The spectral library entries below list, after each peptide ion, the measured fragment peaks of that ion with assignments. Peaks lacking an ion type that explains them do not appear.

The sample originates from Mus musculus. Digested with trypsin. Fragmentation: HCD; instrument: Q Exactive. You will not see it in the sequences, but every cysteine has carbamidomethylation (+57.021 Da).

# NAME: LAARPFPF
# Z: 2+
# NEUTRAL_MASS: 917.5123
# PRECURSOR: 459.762
               m/e relative abundance         annotation
--------------------------------------------------------
           120.081                 28              imm F
           157.134                 32                 a2
           185.128                 16                 b2
           245.128                  5             y2-H2O
           246.156                  3           b5-H2O^2
           255.163                  4               b5^2
           263.139                 66                 y2
           299.182                 14           int(AAR)
           384.272                  4                 a4
           395.242                  4             b4-NH3
           412.266                 23                 b4
           472.264                  4          int(ARPF)
           507.260                  4                 y4
           509.322                  7                 b5
           628.393                100                 a6
           646.336                  5             y5-NH3
           656.388                 63                 b6
           663.362                  4                 y5
           734.399                 54                 y6
           805.438                 71                 y7
$$$$
Chance of being right: 99%

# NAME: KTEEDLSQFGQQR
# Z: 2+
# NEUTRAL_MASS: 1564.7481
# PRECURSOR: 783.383
               m/e relative abundance         annotation
--------------------------------------------------------
           120.080                 12              imm F
           158.092                 14             y1-NH3
           175.119                 58                 y1
           201.124                 12            int(LS)
           213.122                 16             b2-NH3
           230.149                 11                 b2
           488.255                 43                 y4
           635.319                 22                 y5
           774.879                 13    precursor-NH3^2
           850.417                100                 y7
           963.499                 84                 y8
          1135.520                 14                b10
          1207.550                 46                y10
          1336.626                 81                y11
          1437.657                 80                y12
$$$$
Chance of being right: 99%

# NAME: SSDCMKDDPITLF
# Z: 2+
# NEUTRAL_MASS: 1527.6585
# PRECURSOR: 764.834
               m/e relative abundance         annotation
--------------------------------------------------------
           120.081                 52              imm F
           133.043                  7         imm C(cam)
           147.077                 14                 a2
           157.061                 10             b2-H2O
           166.086                 25                 y1
           175.072                 15                 b2
           272.088                  8             b3-H2O
           279.171                 24                 y2
           290.098                 10                 b3
           294.181                 23       int(PIT-H2O)
           312.192                 13           int(PIT)
           326.173                 13           int(DPI)
           328.113                  4           int(DDP)
           359.158                  9           int(KDD)
           363.097                  4           int(SDC)
           450.130                 11                 b4
           461.160                  4           b8-H2O^2
           470.167                  7               b8^2
           509.683                  7           b9-H2O^2
           581.169                 11                 b5
           806.285                  8             b7-H2O
           824.288                 19                 b7
           921.306                 23             b8-H2O
           939.318                100                 b8
          1036.366                 22                 b9
          1149.464                 13                b10
          1232.488                 17            b11-H2O
          1250.508                  8                b11
$$$$
Chance of being right: 99%

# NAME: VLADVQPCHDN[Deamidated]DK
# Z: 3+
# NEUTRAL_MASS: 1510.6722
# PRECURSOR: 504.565
               m/e relative abundance         annotation
--------------------------------------------------------
           129.102                 13             y1-H2O
           147.113                 12                 y1
           185.165                100                 a2
           187.070                  8            int(AD)
           213.160                 15                 b2
           228.134                 12            int(VQ)
           262.139                 11                 y2
           286.140                 10           int(ADV)
           300.153                 16           int(LAD)
           395.150                  9               y6^2
           492.193                  8                 y4
           498.697                 11           y8-H2O^2
           629.254                 28                 y5
           740.227                 30 int(PCHDN[Deamidated]D)
           789.287                 11                 y6
           868.318                 13             y7-H2O
           886.335                 93                 y7
           997.377                 12             y8-NH3
$$$$
Chance of being right: 95%

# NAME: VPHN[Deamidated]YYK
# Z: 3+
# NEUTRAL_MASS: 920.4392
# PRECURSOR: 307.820
               m/e relative abundance         annotation
--------------------------------------------------------
           129.102                 72             y1-H2O
           130.086                 55             y1-NH3
           136.076                100              imm Y
           147.113                 56                 y1
           169.133                  9                 a2
           197.129                  9                 b2
           310.177                 15                 y2
           350.146                 13 int(PHN[Deamidated])
           363.166                 15               y5^2
           411.693                  2               y6^2
           416.159                 18 int(HN[Deamidated]Y)
           473.236                 11                 y3
           579.224                  4 int(HN[Deamidated]YY)
           588.264                  9                 y4
           725.319                 13                 y5
$$$$
Chance of being right: 99%

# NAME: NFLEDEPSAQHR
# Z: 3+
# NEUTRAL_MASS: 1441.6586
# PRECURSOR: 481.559
               m/e relative abundance         annotation
--------------------------------------------------------
           120.081                 67              imm F
           157.097                  5         int(PS-CO)
           158.093                  1             y1-NH3
           167.081                  2        int(PS-H2O)
           175.119                 29                 y1
           185.092                  5            int(PS)
           209.092                  1        int(EP-H2O)
           227.104                  1            int(EP)
           233.164                  8         int(FL-CO)
           234.124                 62                 a2
           261.158                  1            int(FL)
           262.119                 11                 b2
           294.170                  2             y2-H2O
           295.151                  8             y2-NH3
           299.657                  2               y5^2
           312.178                 16                 y2
           339.177                  2           y6-H2O^2
           348.183                 30               y6^2
           356.107                  2       int(EDE-H2O)
           357.190                  1             b3-H2O
           358.159                  9           int(LED)
           374.119                  1           int(EDE)
           375.203                  5                 b3
           384.187                  2          int(PSAQ)
           403.698                 13           y7-H2O^2
           422.223                  2             y3-H2O
           423.208                  5             y3-NH3
           440.237                 15                 y3
           487.204                  1          int(LEDE)
           494.250                  4             y4-NH3
           511.274                 19                 y4
           521.250                  2         int(PSAQH)
           525.732                  2           y9-H2O^2
           580.292                  3             y5-H2O
           581.280                  5             y5-NH3
           598.306                 43                 y5
           677.348                  6             y6-H2O
           678.335                 10             y6-NH3
           695.358                100                 y6
           806.390                  6             y7-H2O
           824.404                 14                 y7
           939.431                 18                 y8
          1068.472                  5                 y9
$$$$
Chance of being right: 99%